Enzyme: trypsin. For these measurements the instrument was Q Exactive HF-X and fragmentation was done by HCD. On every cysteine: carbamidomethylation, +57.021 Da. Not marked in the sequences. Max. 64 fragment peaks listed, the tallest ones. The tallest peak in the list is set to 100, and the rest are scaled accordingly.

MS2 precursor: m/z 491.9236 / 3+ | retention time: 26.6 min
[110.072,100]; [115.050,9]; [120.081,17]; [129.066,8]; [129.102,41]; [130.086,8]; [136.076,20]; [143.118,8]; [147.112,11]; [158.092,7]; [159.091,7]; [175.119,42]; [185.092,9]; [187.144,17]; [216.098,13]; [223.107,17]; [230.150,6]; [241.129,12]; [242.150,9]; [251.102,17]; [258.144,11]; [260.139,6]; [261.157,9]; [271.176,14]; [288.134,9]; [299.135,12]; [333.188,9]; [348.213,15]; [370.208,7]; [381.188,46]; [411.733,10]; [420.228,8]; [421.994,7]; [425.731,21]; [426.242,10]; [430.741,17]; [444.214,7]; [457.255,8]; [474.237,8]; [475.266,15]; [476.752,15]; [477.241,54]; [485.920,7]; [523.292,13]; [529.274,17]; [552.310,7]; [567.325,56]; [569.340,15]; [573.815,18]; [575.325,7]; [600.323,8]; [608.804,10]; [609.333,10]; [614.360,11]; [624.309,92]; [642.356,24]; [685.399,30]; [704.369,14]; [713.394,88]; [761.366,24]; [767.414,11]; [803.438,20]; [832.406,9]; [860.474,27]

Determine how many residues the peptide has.
Peptide length = 13 residues.

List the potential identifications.
TRPSSLAHFSNTR
Confidence: 99%

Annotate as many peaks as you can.
175.119,y1
477.241,y4
624.309,y5
761.366,y6
381.188,y6²⁺
832.406,y7
608.804,y11²⁺
529.274,b5
642.356,b6
713.394,b7
425.731,b8²⁺
158.092,y1-NH3
241.129,b2-NH3
614.360,a6
685.399,a7
485.920,p-H2O³⁺
185.092,int(PS)
216.098,int(NT)
110.072,immonium H
120.081,immonium F

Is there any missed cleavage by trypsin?
There are none.

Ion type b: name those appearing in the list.
b5, b6, b7 and b8.

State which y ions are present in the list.
y1, y4, y5, y6, y7 and y11.

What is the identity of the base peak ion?
m/z 110.072 is immonium H: the immonium ion of histidine.